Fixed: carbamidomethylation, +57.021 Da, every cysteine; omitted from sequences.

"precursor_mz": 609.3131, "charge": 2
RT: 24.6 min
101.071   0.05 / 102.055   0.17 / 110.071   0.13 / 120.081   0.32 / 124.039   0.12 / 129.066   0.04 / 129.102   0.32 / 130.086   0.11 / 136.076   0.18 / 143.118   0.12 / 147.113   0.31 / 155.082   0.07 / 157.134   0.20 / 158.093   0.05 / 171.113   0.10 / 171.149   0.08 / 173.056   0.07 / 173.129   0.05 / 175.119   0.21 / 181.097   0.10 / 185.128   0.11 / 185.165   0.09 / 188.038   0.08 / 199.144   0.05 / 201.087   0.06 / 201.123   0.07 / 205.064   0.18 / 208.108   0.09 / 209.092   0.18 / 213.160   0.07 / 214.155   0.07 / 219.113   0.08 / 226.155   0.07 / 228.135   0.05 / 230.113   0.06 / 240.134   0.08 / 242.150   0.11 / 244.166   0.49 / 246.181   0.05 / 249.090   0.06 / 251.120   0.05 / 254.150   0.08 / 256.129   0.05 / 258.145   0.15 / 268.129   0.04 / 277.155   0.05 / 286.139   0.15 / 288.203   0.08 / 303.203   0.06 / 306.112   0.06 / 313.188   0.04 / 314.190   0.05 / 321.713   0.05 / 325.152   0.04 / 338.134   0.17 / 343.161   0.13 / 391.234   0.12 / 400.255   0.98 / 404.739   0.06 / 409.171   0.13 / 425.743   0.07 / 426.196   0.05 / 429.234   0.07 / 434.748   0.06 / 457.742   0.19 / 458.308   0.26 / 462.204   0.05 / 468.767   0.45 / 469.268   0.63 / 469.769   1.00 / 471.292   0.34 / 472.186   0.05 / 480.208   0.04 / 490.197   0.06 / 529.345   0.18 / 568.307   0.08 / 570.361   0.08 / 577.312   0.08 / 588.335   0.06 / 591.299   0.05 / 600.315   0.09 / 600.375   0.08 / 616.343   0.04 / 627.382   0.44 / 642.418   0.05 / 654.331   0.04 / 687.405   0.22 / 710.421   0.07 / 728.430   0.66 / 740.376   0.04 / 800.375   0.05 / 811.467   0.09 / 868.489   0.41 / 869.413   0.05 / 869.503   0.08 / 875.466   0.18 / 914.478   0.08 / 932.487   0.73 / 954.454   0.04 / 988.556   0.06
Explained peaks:
y1 +K 147.113
y2 +V 246.181
y3 +G 303.203
y4 +P 400.255
y5 +A 471.292
y6 +V 570.361
y7 +G 627.382
y8 +T 728.430
y9 +M(ox) 875.466
y10 +G 932.487
b2 +N(deam)G 173.056
b3 +I 286.139
b4 +G 343.161
b5 +M(ox) 490.197
y1-H2O 129.102
y1-NH3 130.086
y8-H2O 710.421
y9-CH4SO 811.467
y9-H2O 2+ 429.234
y10-CH4SO 868.489
y10-H2O 914.478
y10-H2O 2+ 457.742
b3-H2O 268.129
b4-H2O 325.152
b5-CH4SO 426.196
b5-H2O 472.186
a3 258.145
a5 462.204
p-CH4SO 2+ 577.312
internal-GIG 228.135
internal-PGV 254.150
internal-GM(ox)T 306.112
Sequences that fit:
* N(deam)GIGM(ox)TGVAPGVK (prob. 98%)
Modified residues: deamidation on N1 and oxidation on M5
Calculated mass: 1216.6122 Da
Error: -0.4 ppm
Bond coverage: 11 of 12
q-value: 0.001
Precursor neutral mass: 1216.612 Da

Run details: Digestion enzyme: trypsin. Fragment spectra were generated by HCD and measured on Orbitrap Exploris 480.